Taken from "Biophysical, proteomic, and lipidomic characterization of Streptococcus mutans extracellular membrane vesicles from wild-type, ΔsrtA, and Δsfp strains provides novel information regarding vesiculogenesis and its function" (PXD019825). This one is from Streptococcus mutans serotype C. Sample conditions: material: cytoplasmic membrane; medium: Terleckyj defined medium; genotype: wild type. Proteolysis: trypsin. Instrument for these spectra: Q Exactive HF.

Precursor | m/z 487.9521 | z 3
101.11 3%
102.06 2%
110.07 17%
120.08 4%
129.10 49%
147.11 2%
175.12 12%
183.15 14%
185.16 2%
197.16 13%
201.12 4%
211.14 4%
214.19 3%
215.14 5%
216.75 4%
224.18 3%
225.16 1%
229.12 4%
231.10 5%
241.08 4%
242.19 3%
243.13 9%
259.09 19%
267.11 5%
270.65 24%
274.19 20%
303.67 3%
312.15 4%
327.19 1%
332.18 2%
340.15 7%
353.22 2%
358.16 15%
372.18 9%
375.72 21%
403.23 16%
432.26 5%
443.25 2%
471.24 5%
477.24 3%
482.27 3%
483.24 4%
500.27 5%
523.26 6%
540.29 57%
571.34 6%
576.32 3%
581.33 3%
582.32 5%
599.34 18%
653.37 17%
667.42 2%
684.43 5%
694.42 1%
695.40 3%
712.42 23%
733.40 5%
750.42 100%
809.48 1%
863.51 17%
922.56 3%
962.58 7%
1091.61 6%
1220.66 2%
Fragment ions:
* 175.12 = y1
* 274.19 = y2
* 403.23 = y3
* 540.29 = y4
* 270.65 = y4^2
* 653.37 = y5
* 327.19 = y5^2
* 750.42 = y6
* 375.72 = y6^2
* 863.51 = y7
* 432.26 = y7^2
* 962.58 = y8
* 1091.61 = y9
* 1220.66 = y10
* 242.19 = b2
* 500.27 = b4
* 599.34 = b5
* 712.42 = b6
* 809.48 = b7
* 922.56 = b8
* 523.26 = y4-NH3
* 733.40 = y6-NH3
* 224.18 = b2-H2O
* 225.16 = b2-NH3
* 353.22 = b3-H2O
* 483.24 = b4-NH3
* 581.33 = b5-H2O
* 582.32 = b5-NH3
* 694.42 = b6-H2O
* 695.40 = b6-NH3
* 101.11 = a1
* 214.19 = a2
* 571.34 = a5
* 684.43 = a6
* 482.27 = prec-NH3^3
* 183.15 = LP-CO internal
* 201.12 = EV-CO internal
* 211.14 = LP internal
* 215.14 = IE-CO internal
* 229.12 = EV internal
* 231.10 = EE-CO internal
* 241.08 = EE-H2O internal
* 243.13 = IE internal
* 259.09 = EE internal
* 267.11 = HE internal
* 340.15 = EEV-H2O internal
* 358.16 = EEV internal
* 372.18 = IEE internal
* 471.24 = IEEV internal
* 477.24 = PIHE internal
* 576.32 = PIHEV internal
* 102.06 = Imm-E
* 110.07 = Imm-H
ID: KIEEVLPIHEVR
Confidence: 99%
Not ruled out: n/a
Modified residues: none
Chemical formula: C66H112N18O19
Theoretical neutral mass: 1460.8351 Da
Error: -0.4 ppm
From protein: Trk system potassium uptake protein TrkA (IGS65_000920, A0AAX1K2S7)
Species: Streptococcus mutans
Order not shown by the fragments: K1-I2